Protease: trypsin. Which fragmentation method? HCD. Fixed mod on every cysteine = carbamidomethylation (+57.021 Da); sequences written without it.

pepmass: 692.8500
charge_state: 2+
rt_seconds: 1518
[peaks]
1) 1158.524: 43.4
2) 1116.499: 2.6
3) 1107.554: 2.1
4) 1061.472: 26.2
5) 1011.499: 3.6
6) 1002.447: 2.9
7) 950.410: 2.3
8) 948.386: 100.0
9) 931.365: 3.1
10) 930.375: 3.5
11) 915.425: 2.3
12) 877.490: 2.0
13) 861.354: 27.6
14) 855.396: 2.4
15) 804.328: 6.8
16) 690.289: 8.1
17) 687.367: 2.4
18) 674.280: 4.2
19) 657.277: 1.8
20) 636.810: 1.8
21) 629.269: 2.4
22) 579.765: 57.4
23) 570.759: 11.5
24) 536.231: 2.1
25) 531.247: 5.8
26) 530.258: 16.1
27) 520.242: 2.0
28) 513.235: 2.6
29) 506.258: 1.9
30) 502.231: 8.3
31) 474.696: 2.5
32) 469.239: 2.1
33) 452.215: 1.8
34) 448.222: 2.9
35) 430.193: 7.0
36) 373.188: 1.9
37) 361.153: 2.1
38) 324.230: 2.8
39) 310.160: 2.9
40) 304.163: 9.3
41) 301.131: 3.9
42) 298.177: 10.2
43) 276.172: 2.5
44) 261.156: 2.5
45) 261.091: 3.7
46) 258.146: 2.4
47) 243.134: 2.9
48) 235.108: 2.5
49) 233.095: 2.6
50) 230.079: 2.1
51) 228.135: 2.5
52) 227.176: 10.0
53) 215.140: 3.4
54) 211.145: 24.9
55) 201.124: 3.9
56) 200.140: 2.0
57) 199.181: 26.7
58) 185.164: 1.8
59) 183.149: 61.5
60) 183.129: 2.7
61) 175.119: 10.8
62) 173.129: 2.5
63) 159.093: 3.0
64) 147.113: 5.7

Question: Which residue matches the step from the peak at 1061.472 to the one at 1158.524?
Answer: Between the peaks lies a gap of 97.052, matching proline (P), for which the residue mass is 97.053.

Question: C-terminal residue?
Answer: R, arginine.

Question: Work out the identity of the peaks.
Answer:
ion	m/z
y(1)	175.119
y(2)	304.163
y(4)	530.258
y(5)	690.289
y(6)	804.328
y(7)	861.354
y(8)	948.386
y(8)(2+)	474.696
y(9)	1061.472
y(10)	1158.524
y(10)(2+)	579.765
b(2)	227.176
b(3)	324.230
y(4)-NH3	513.235
y(8)-H2O	930.375
y(8)-NH3	931.365
y(10)-H2O(2+)	570.759
a(2)	199.181
LS-CO internal	173.129
LP-CO internal	183.149
LS internal	201.124
LP internal	211.145
LSG internal	258.146
PLS internal	298.177
PLSGN internal	469.239
PLSGNC internal	629.269

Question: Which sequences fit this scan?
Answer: LLPLSGNCPEER
Est. probability: 99%